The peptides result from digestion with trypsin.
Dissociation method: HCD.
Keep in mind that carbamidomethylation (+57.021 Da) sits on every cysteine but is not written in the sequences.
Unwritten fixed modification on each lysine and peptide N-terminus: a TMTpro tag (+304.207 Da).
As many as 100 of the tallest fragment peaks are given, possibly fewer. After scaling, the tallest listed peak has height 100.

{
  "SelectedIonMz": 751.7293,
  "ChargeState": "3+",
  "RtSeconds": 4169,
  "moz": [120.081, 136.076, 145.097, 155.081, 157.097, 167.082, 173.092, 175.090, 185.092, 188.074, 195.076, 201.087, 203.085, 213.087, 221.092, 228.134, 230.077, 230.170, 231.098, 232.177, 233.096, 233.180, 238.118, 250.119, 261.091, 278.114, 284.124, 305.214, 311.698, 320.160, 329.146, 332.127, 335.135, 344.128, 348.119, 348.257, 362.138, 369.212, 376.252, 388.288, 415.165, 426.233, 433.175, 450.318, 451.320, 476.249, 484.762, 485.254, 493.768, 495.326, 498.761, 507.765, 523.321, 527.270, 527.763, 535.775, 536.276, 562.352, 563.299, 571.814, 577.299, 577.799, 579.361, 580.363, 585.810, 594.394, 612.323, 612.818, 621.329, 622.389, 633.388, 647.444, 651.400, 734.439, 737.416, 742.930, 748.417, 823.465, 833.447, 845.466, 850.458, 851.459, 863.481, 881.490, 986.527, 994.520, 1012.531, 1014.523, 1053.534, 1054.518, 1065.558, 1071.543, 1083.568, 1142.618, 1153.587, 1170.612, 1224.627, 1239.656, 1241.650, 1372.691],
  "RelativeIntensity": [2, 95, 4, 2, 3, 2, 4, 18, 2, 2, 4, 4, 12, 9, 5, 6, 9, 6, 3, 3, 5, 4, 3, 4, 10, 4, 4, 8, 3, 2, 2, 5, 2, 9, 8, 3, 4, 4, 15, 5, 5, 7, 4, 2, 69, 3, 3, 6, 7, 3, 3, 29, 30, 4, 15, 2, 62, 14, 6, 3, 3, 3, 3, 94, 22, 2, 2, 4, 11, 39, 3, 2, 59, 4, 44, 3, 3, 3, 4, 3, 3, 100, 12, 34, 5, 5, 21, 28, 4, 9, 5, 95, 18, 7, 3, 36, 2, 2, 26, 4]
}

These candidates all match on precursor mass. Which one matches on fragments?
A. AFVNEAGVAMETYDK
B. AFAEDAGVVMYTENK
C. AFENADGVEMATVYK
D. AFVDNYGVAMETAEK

D.

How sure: high, 99%
Ions assigned:
451.32 → y1
580.36 → y2
651.40 → y3
881.49 → y5
1012.53 → y6
1083.57 → y7
1239.66 → y9
376.25 → b1
523.32 → b2
622.39 → b3
737.42 → b4
851.46 → b5
1014.52 → b6
1071.54 → b7
1170.61 → b8
1241.65 → b9
1372.69 → b10
562.35 → y2-H2O
633.39 → y3-H2O
734.44 → y4-H2O
863.48 → y5-H2O
994.52 → y6-H2O
1065.56 → y7-H2O
833.45 → b5-H2O
1053.53 → b7-H2O
1054.52 → b7-NH3
1153.59 → b8-NH3
1224.63 → b9-NH3
348.26 → a1
495.33 → a2
594.39 → a3
823.47 → a5
986.53 → a6
1142.62 → a8
145.10 → int. TA-CO
155.08 → int. TA-H2O
157.10 → int. GV
173.09 → int. TA
175.09 → int. AM-CO
201.09 → int. AE
203.09 → int. AM
213.09 → int. ET-H2O
221.09 → int. YG
228.13 → int. GVA
230.08 → int. DN
231.10 → int. ET
233.10 → int. ME-CO
250.12 → int. NY-CO
261.09 → int. ME
278.11 → int. NY
320.16 → int. YGV
329.15 → int. VDN
332.13 → int. AME
335.14 → int. NYG
344.13 → int. MET-H2O
362.14 → int. MET
433.18 → int. AMET
120.08 → Imm-F
136.08 → Imm-Y
305.21 → tag ion